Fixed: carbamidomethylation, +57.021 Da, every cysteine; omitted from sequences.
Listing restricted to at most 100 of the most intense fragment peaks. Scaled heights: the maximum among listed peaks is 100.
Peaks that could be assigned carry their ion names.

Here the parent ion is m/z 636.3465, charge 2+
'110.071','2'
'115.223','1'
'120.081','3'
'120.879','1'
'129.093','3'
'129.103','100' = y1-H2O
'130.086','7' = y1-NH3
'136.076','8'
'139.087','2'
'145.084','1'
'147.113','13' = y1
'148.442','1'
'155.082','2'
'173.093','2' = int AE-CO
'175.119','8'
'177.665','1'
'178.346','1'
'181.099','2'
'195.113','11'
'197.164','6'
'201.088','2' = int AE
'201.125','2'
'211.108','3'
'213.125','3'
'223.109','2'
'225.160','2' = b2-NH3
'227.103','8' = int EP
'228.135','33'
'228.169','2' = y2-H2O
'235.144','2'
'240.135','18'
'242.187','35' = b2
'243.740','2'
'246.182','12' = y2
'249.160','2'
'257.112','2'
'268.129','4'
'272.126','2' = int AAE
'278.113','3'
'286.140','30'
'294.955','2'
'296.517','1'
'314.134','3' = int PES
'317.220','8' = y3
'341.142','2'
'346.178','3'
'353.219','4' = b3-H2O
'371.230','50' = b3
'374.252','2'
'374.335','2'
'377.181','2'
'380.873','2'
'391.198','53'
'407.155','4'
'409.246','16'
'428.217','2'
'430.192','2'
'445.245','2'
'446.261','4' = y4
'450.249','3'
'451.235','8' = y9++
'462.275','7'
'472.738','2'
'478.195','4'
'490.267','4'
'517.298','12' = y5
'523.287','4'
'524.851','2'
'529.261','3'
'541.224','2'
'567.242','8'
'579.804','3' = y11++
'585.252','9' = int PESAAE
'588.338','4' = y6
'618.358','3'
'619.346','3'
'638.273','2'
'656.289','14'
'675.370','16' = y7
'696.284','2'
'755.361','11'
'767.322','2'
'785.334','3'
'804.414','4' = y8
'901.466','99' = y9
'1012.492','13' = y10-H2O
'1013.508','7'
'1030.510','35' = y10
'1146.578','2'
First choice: IKEPESAAEAVK [0.99]
Mods: none
Error: +1.2 ppm
Organism: Homo sapiens

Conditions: Sample source (organism): Homo sapiens. Peptides were fragmented with HCD.